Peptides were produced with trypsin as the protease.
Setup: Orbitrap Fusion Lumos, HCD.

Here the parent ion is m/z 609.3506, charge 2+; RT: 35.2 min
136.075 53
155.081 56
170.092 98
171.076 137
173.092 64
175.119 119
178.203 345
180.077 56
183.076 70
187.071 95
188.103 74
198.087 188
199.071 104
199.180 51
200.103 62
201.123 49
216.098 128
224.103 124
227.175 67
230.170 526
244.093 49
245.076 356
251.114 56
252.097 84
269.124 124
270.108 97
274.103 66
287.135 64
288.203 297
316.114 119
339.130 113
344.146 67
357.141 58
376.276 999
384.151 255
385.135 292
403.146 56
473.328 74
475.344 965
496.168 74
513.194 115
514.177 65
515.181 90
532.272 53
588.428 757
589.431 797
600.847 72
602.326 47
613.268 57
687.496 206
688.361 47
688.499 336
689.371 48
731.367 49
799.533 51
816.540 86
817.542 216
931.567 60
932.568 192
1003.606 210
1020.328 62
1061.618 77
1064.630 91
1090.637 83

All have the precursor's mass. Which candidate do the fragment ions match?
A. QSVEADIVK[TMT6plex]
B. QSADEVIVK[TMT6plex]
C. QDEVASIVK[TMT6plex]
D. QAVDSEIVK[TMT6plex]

The peptide is QSADEVIVK[TMT6plex] (B).

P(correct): 0.99
Annotation: 376.276 (y(1)), 475.344 (y(2)), 588.428 (y(3)), 230.170 (whole tag), 245.076 (internal DE), 385.135 (b(4)-NH3), 384.151 (b(4)-H2O), 687.496 (y(4)), 198.087 (b(2)-H2O), 216.098 (b(2)), 269.124 (b(3)-H2O), 316.114 (internal ADE), 513.194 (b(5)-H2O), 199.071 (b(2)-NH3), 270.108 (b(3)-NH3), 187.071 (internal AD), 816.540 (y(5)), 188.103 (a(2)), 344.146 (internal DEV), 274.103 (internal SAD), 514.177 (b(5)-NH3), 287.135 (b(3)), 931.567 (y(6)), 403.146 (internal SADE)